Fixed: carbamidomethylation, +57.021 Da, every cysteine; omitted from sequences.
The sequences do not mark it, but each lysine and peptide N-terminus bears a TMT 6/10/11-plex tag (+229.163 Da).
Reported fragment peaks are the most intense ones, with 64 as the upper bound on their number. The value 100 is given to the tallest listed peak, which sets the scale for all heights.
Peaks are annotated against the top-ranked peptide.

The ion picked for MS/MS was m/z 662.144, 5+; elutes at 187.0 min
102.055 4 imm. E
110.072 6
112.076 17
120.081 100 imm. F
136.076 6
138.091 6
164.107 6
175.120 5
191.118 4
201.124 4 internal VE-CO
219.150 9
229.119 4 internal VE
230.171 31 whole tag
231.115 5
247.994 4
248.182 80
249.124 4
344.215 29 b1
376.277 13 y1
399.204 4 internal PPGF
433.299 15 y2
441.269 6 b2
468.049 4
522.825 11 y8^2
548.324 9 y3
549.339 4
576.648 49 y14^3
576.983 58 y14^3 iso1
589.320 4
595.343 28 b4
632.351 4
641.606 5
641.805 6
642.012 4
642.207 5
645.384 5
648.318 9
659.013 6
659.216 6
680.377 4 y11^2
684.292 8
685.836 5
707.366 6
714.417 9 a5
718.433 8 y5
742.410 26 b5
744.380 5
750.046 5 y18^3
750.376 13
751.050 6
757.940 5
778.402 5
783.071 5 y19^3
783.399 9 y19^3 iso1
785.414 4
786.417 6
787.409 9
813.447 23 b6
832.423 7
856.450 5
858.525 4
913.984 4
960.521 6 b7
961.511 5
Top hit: NPPGFAFVEFEDPRDAEDAVRGLDGK
Certainty: 99%
Mods: only the fixed ones | Molecular formula: C142[13C]8H226N36[15N]2O46 | Monoisotopic mass: 3305.6723 Da | From protein: Serine/arginine-rich splicing factor 7 (Srsf7, Q8BL97) | Position in protein: 74-99 | Precursor neutral mass: 3305.684 Da | Order taken from the database: P3-G4, E9-D12, P13-D15, A16-D18, A19-R21, G22-L23

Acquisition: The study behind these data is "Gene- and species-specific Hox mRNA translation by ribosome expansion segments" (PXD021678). In terms of species, the sample is from Mus musculus. Experimental condition: strain: C3H/10T1/2; material: cell lysate; extract: 4xS1m aptamer RNA pulldown, RNase A eluate. The digesting enzyme was trypsin. Spectra from LTQ Orbitrap Elite, fragmentation method HCD.